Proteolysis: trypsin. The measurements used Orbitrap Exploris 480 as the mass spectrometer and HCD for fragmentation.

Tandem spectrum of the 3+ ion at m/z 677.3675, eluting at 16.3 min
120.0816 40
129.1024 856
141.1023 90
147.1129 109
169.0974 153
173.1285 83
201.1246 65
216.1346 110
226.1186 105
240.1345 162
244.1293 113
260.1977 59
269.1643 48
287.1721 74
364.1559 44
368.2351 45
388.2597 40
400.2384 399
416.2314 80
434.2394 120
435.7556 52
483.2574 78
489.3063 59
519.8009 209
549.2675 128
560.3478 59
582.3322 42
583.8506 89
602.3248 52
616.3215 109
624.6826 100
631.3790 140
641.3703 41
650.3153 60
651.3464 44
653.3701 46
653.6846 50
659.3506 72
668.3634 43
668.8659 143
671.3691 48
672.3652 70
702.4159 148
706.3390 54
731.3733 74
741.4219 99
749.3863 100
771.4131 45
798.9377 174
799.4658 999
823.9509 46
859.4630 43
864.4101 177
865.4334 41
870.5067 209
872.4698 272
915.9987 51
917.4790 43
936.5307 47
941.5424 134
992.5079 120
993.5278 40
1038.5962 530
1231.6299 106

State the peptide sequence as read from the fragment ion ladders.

The precursor sits at m/z 677.3675 with charge 3+, so the neutral mass is 2029.081 Da.

We read the y series from the C-terminus, starting from water plus a proton (19.018):
y1 147.1129: +128.0951 = K
y2 260.1977: +113.0848 = L/I
y3 388.2597: +128.0620 = Q
y4 489.3063: +101.0466 = T
y5 560.3478: +71.0415 = A
y6 631.3790: +71.0312 = A
y7 702.4159: +71.0369 = A
y8 799.4658: +97.0499 = P
y9 870.5067: +71.0409 = A
y10 941.5424: +71.0357 = A
y11 1038.5962: +97.0538 = P
Intact peptide (MH+) less the final y ion: 991.49 = a gap (residues unknown)

Reading the b ions from the N-terminus, with a proton (1.007) as the start:
b ion 287.1721: +286.1648 = a gap (residues unknown)
b ion 434.2394: +147.0673 = F
b ion 549.2675: +115.0281 = D
b ion 650.3153: +101.0478 = T
b ion 749.3863: +99.0710 = V
b ion 864.4101: +115.0238 = D
b ion 992.5079: +128.0978 = K
b ion 1231.6299: +239.1220 = a gap (residues unknown)

Sequence with mass gaps: [286.1648 Da]FDTVDKPAAPAAATQLK. Mass does not tell L from I, so L stands for either.

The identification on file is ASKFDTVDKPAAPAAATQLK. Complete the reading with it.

The gap of 286.1648 is ASK, calculated 286.164.
Total: 2029.084 Da calculated, 2029.081 Da from the precursor.

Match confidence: 99%
Explained peaks:
y8: 799.4658
y1-18: 129.1024
y11: 1038.5962
y8^2: 400.2384
y17^2: 872.4698
y11^2: 519.8009
y9: 870.5067
b8: 864.4101
y16^2: 798.9377
internal-PAA: 240.1345
internal-PA: 169.0974
y7: 702.4159
y6: 631.3790
y10: 941.5424
b5: 549.2675
b4: 434.2394
b9: 992.5079
internal-DK: 244.1293
internal-SK: 216.1346
b12^2: 616.3215
y1: 147.1129
b12: 1231.6299
b7: 749.3863
y18^3: 624.6826
y15^2: 741.4219
internal-PA-28: 141.1023
y12^2: 583.8506
internal-TV-28: 173.1285
b4-18: 416.2314
b3: 287.1721
b7-18: 731.3733
internal-TV: 201.1246
b6: 650.3153
y5: 560.3478
y4: 489.3063
y2: 260.1977
y9^2: 435.7556
p-18^3: 671.3691
b3-18: 269.1643
b16^2: 771.4131
y13^2: 641.3703
y3: 388.2597
imm. F: 120.0816